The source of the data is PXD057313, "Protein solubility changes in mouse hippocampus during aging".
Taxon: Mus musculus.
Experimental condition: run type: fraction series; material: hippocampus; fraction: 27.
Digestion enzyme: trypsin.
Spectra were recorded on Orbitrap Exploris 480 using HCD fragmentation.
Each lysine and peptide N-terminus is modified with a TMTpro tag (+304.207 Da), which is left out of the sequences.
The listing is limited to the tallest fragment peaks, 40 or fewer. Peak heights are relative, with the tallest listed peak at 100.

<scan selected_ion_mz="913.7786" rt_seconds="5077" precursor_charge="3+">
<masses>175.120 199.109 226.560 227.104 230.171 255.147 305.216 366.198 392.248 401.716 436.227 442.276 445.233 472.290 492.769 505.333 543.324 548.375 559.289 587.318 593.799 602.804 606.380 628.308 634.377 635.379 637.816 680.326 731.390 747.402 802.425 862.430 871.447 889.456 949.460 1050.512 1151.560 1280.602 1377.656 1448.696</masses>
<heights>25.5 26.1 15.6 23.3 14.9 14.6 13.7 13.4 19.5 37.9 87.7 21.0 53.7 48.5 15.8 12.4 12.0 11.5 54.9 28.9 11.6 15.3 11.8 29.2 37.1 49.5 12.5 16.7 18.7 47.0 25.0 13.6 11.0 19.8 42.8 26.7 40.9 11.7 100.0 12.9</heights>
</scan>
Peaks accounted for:
175.120: y1
199.109: PT internal
227.104: PE internal
305.216: intact tag
366.198: b4^2+
401.716: b5^2+
436.227: b6-H2O^2+
442.276: b1
445.233: b6^2+
492.769: b7-H2O^2+
543.324: b2
559.289: b8^2+
593.799: b9-H2O^2+
602.804: b9^2+
680.326: y13-H2O^2+
731.390: b4
747.402: y7
802.425: b5
862.430: y8
871.447: b6-H2O
889.456: b6
949.460: y9
1050.512: y10
1151.560: y11
1280.602: y12
1377.656: y13
1448.696: y14
Potential peptides:
- HTGMASIDSSAPETTSDSSPTLSR (98%)
Modifications: only the fixed ones
Chemical formula: C105[13C]7H184N30[15N]2O45S
Precursor mass error: +5.5 ppm
Bonds covered: 16 of 23
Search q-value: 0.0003
Source protein: Zinc finger SWIM domain-containing protein 8 (Zswim8, Q3UHH1)
Position in protein: 1140-1163
Order not shown by the fragments: G3-M4, I7-D8, S18-S23